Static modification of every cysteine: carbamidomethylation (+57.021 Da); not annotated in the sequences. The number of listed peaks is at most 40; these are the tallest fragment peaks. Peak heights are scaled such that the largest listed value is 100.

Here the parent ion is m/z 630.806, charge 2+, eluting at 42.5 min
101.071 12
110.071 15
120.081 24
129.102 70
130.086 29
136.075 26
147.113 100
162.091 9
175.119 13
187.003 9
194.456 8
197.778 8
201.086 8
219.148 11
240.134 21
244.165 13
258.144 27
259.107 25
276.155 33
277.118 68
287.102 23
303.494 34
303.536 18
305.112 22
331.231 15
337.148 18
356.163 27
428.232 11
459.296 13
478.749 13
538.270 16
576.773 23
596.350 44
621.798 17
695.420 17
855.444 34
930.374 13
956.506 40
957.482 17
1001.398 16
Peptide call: (+42.01)-DFTCVHQALK, moderate
Observed mass: 1259.597 Da
Peak assignments: 147.113 y1, 129.102 y1-H2O, 277.118 a2, 596.350 y5, 956.506 y8, 855.444 y7, 130.086 y1-NH3, 120.081 imm F, 287.102 b2-H2O, 305.112 b2, 695.420 y6, 621.798 p-H2O^2, 1001.398 b8, 331.231 y3, 110.071 imm H, 478.749 y8^2, 459.296 y4, 930.374 b7, 101.071 imm Q, 428.232 y7^2

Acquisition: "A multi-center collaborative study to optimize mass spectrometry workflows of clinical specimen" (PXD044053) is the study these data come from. Sample species: Homo sapiens. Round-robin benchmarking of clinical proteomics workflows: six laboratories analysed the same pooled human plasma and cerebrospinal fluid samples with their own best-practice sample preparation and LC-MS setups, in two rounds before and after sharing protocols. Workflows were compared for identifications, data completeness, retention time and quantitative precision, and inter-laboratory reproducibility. The protease here was trypsin. Precursor fragmentation: HCD.